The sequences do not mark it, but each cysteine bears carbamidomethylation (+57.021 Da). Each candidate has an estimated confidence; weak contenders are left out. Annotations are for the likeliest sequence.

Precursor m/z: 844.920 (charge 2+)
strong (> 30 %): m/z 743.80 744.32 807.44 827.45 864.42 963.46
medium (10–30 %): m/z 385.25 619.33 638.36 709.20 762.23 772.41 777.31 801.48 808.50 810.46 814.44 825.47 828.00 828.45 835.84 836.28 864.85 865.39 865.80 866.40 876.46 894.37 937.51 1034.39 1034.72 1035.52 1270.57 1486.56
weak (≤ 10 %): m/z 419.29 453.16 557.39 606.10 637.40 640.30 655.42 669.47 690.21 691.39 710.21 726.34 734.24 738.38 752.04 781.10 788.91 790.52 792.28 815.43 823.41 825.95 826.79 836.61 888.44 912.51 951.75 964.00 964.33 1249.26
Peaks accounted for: 419.29: y3 +PFR, 777.31: y6 +PNM[Oxidation], 864.42: y7 +S, 963.46: y8 +V, 1034.39: y9 +A, 744.32: y14²⁺, 655.42: b7, 726.34: b8 +A, 825.47: b9 +V, 912.51: b10 +S, 1270.57: b13 +PNM[Oxidation], 453.16: b5-H2O, 637.40: b7-H2O, 638.36: b7-NH3, 807.44: b9-H2O, 894.37: b10-H2O, 835.84: parent-H2O²⁺, 808.50: b9-H2O isotope
Peptide call: TTPGNALAVSPNM[Oxidation]PFR
Posterior probability: 90%
Modified residues: oxidation on M13; Matched intensity: 44%; Backbone bonds with an ion: 6 of 15; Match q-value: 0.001; Protein match: Calmodulin (AB1Y20_003892, A0AB34J7Z0); Residues: 101-116; Species: Prymnesium parvum; Precursor neutral mass: 1687.825 Da

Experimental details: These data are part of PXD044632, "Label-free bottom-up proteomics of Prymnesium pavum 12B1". The sample was taken from Prymnesium parvum. Sample details: strain: 12B1; material: lyophilized cell pellet; extract: tryptic peptides (urea/SDS lysate). Digestion was done with trypsin. The peptide ions were fragmented by CID; the mass spectrometer was Orbitrap Fusion. Fragment m/z values are accurate only to about 0.5.